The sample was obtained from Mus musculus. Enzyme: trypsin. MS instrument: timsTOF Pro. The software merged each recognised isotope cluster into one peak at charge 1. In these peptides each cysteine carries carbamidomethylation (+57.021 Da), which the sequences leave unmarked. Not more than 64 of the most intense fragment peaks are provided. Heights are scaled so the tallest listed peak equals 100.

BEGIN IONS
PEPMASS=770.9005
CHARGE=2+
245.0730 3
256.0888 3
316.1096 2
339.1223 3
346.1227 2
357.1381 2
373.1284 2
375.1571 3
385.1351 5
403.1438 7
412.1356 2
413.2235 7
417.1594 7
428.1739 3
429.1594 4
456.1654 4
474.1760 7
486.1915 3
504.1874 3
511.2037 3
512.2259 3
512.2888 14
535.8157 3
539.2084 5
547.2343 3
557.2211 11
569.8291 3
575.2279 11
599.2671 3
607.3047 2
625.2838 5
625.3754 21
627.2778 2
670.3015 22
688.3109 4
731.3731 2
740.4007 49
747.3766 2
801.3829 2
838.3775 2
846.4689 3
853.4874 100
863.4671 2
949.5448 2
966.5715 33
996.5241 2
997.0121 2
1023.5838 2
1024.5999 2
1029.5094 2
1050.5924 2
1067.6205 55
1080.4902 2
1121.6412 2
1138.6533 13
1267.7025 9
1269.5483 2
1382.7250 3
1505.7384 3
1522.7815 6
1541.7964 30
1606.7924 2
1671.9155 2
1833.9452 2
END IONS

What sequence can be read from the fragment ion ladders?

The precursor ion (m/z 770.9005, charge 2+) has a neutral mass of 1539.786 Da.

y ladder as read from the C-terminus, with water plus a proton (19.018) as the base:
y? 413.2235: +394.2057 = an unread stretch
y? 512.2888: +99.0653 = V
y? 625.3754: +113.0866 = L/I
y? 740.4007: +115.0253 = D
y? 853.4874: +113.0867 = L/I
y? 966.5715: +113.0841 = L/I
y? 1067.6205: +101.0490 = T
y? 1138.6533: +71.0328 = A
y? 1267.7025: +129.0492 = E
y? 1382.7250: +115.0225 = D
Gap from the last y ion to MH+: 158.07 = perhaps A + S, or G + T (order unknown)

b ladder from the N-terminus, baseline proton = 1.007:
b? 403.1438: +402.1365 = an unread stretch
b? 474.1760: +71.0322 = A
b? 575.2279: +101.0519 = T
b? 688.3109: +113.0830 = L/I
b? 801.3829: +113.0720 = L/I
b? 1029.5094: +228.1265 = perhaps D + L/I, or E + V (order unknown)

Together the steps give <gap 158.07>DEATLLDLV<gap 394.2057>, with each open stretch written as its mass. Leu and Ile weigh the same, so both are written L.

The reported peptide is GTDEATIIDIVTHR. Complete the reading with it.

158.07: GT, 158.069 by calculation
394.2057: THR, 394.208 by calculation
Its calculated mass is 1539.789 Da, and the precursor gives 1539.786.

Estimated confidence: confident
Peak labels: 256.0888 = b3-H2O, 316.1096 = internal DEA, 346.1227 = internal TDE, 385.1351 = b4-H2O, 403.1438 = b4, 413.2235 = y3, 417.1594 = internal TDEA, 456.1654 = b5-H2O, 474.1760 = b5, 512.2888 = y4, 547.2343 = a6, 557.2211 = b6-H2O, 569.8291 = y10 2+, 575.2279 = b6, 625.3754 = y5, 670.3015 = b7-H2O, 688.3109 = b7, 740.4007 = y6, 801.3829 = b8, 853.4874 = y7, 949.5448 = y8-NH3, 966.5715 = y8, 1029.5094 = b10, 1050.5924 = y9-NH3, 1067.6205 = y9, 1121.6412 = y10-NH3, 1138.6533 = y10, 1267.7025 = y11, 1382.7250 = y12